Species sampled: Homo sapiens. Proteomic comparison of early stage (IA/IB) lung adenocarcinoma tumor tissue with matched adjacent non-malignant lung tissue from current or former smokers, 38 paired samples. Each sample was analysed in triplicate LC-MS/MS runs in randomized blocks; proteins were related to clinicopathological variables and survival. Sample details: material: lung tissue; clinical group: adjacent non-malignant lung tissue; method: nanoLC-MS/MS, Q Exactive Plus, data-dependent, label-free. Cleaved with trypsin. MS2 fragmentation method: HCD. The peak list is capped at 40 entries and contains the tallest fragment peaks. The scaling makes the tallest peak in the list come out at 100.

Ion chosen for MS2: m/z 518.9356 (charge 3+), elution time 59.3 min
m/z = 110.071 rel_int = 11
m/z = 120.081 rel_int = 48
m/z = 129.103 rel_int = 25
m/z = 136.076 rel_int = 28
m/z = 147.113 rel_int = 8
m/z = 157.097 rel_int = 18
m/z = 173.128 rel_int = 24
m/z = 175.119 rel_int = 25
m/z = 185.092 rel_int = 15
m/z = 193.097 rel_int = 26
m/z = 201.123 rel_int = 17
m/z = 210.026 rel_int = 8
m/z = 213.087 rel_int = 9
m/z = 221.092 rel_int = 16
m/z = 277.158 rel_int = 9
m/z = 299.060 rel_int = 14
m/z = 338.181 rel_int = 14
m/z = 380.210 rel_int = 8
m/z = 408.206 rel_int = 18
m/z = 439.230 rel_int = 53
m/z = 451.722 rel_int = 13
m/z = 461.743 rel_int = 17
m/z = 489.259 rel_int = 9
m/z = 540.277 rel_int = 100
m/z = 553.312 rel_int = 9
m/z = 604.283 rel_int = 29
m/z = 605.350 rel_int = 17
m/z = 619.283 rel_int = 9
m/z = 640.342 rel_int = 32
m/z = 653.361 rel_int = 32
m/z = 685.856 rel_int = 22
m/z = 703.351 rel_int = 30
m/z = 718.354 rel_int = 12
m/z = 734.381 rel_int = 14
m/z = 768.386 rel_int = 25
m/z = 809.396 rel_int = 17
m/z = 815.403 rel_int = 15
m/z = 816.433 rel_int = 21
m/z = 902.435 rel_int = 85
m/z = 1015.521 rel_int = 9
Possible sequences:
- SPVRAEFN(deam)LTTYR (prob. 0.99)
Matched intensity: 59%
Backbone bonds with an ion: 9 of 12
Taxon: Homo sapiens
Order taken from the database: V3-E6
Ions assigned:
  120.081 immonium F
  136.076 immonium Y
  157.097 a2+
  175.119 y1+
  185.092 b2+
  338.181 y2+
  439.230 y3+
  451.722 b8++
  540.277 y4+
  553.312 PVRAE internal
  640.342 b6+
  653.361 y5+
  685.856 y11++
  734.381 y12++
  768.386 y6+
  902.435 b8+
  1015.521 b9+